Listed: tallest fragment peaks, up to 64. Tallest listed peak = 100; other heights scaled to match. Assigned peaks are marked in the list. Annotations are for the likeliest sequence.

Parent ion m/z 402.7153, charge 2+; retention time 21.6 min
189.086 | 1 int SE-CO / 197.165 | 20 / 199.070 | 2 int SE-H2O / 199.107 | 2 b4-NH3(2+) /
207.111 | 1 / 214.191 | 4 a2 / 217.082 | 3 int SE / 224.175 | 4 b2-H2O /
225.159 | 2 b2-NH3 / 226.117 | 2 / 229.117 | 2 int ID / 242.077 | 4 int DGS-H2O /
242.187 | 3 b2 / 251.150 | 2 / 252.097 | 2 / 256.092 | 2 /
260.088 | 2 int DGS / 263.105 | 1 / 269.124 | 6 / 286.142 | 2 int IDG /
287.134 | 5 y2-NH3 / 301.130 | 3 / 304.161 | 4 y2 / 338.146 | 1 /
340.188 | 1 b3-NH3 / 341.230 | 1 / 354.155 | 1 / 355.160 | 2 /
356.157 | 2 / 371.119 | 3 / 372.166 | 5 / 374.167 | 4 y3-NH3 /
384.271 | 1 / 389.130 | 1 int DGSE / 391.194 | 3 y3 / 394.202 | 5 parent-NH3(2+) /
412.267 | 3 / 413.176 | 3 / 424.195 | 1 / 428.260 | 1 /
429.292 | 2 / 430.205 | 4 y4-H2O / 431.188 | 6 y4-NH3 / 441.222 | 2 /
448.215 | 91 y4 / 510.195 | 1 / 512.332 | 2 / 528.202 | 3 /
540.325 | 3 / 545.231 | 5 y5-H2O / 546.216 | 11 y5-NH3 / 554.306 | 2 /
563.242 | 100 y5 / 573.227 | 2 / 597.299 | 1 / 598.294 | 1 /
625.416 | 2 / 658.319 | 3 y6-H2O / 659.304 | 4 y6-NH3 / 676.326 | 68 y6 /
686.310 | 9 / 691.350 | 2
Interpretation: KIDGSER
Confidence: 0.99
Precursor error: +2.9 ppm
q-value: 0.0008
Neutral mass: 803.416 Da
Order taken from the database: E6-R7

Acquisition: The protease used was trypsin. Recorded with HCD fragmentation (instrument: Q Exactive).